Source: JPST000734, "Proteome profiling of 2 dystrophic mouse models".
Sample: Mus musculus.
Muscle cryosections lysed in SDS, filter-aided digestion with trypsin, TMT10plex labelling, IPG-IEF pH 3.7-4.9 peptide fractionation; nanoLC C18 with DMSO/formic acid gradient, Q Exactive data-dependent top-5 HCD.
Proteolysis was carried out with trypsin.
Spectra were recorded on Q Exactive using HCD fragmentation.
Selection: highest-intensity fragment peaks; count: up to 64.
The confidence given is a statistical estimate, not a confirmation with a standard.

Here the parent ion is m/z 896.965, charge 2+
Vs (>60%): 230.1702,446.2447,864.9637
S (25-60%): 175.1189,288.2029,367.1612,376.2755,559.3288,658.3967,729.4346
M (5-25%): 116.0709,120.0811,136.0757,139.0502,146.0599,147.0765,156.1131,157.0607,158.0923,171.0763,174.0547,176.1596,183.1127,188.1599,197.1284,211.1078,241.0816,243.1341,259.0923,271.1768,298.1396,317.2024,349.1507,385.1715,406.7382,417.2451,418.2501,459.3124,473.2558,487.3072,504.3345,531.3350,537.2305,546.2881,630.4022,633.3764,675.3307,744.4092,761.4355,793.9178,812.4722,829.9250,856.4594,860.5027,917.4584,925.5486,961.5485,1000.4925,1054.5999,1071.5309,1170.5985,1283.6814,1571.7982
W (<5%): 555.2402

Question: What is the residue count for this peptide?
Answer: 13 residues.

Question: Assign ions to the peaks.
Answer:
m/z 175.1189: y1+
m/z 288.2029: y2+
m/z 417.2451: y3+
m/z 546.2881: y4+
m/z 675.3307: y5+
m/z 917.4584: y7+
m/z 317.2024: b1+
m/z 446.2447: b2+
m/z 559.3288: b3+
m/z 658.3967: b4+
m/z 729.4346: b5+
m/z 158.0923: y1-NH3+
m/z 271.1768: y2-NH3+
m/z 1000.4925: y8-CH4SO+
m/z 1071.5309: y9-CH4SO+
m/z 1170.5985: y10-CH4SO+
m/z 1283.6814: y11-CH4SO+
m/z 812.4722: b6-CH4SO+
m/z 1054.5999: b8-CH4SO+
m/z 418.2501: a2+
m/z 531.3350: a3+
m/z 630.4022: a4+
m/z 864.9637: prec-CH4SO++
m/z 230.1702: cleaved tag

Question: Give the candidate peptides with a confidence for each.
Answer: [TMT6plex]-SELVAM[Oxidation]LEEEELR
Confidence: almost certain

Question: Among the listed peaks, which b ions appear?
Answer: b1, b2, b3, b4 and b5.

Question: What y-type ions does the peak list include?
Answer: y1, y2, y3, y4, y5 and y7.